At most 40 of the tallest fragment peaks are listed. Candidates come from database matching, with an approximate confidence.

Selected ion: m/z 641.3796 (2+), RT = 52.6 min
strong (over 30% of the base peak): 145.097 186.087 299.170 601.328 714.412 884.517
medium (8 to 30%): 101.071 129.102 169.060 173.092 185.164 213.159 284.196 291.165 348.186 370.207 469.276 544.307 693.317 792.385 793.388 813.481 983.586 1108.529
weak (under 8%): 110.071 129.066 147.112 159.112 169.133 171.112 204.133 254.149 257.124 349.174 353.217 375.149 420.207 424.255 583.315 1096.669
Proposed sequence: GQLVAVIGPVGSGK, 0.99
Modified residues: none
Elemental formula: C57H100N16O17
Calculated mass: 1280.7452 Da
Mass error: -0.5 ppm
Cleavages seen: 11 of 13
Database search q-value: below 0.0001
Precursor neutral mass: 1280.745 Da
Order not shown by the fragments: G1-Q2, P9-V10
Fragment matches: imm. Q 101.071, y1-H2O 129.102, y1 147.112, b2-NH3 169.060, VA internal 171.112, LV-CO internal 185.164, b2 186.087, y2 204.133, LV internal 213.159, GPV internal 254.149, LVA internal 284.196, y3 291.165, b3 299.170, y4 348.186, b5 469.276, y6 544.307, y7-H2O 583.315, y7 601.328, y8 714.412, y9 813.481, y10 884.517, y11 983.586, y12 1096.669

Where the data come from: The sample was obtained from Drosophila melanogaster. The proteins were cleaved with trypsin. Mass spectrometer: Q Exactive. Fragmentation method: HCD.